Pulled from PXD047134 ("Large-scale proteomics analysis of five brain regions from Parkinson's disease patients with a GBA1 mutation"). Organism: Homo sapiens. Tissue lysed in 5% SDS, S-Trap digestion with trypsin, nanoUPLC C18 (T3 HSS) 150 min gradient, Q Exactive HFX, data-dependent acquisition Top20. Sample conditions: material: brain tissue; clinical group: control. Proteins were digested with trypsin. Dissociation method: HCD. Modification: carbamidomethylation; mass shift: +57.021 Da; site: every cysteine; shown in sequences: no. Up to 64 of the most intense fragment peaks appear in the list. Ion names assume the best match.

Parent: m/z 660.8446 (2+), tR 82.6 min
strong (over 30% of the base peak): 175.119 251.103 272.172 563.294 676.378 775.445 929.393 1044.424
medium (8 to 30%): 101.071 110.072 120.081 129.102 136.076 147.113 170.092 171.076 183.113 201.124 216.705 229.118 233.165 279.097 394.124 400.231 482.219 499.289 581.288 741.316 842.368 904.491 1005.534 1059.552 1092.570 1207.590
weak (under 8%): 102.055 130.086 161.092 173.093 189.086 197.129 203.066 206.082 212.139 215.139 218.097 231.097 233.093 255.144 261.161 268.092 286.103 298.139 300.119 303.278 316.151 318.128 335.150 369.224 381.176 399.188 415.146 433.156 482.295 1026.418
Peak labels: y1 (175.119), y2 (272.172), y3 (400.231), y4 (563.294), y5 (676.378), y6 (775.445), y7 (904.491), y8 (1005.534), y9 (1092.570), y10 (1207.590), b2 (229.118), b3 (316.151), y2-NH3 (255.144), b3-H2O (298.139), b4-H2O (399.188), a2 (201.124), int(STE-H2O) (300.119), int(STE) (318.128), int(DSTE) (433.156), imm(Q) (101.071), imm(E) (102.055), imm(Y) (136.076)
Peptide: IDSTEVIYQPR [0.99]
Modifications: none
Chemical formula: C58H93N15O20
Calculated monoisotopic mass: 1319.6721 Da
Explained intensity: 43%
Cleavages seen: 10 of 10
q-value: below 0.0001
Protein match: Serine/threonine-protein kinase STK11 (STK11, Q15831)
Location: 29-39
Protein's organism: Homo sapiens
Precursor neutral mass: 1319.675 Da
Likely interfering peptide: DYDSTCVFCR/2 at m/z 661.76, with b2 (279.097), y2 (335.150), b3 (394.124), y3 (482.219), y4 (581.288), y5 (741.316), y6 (842.368), y7 (929.393), y8 (1044.424)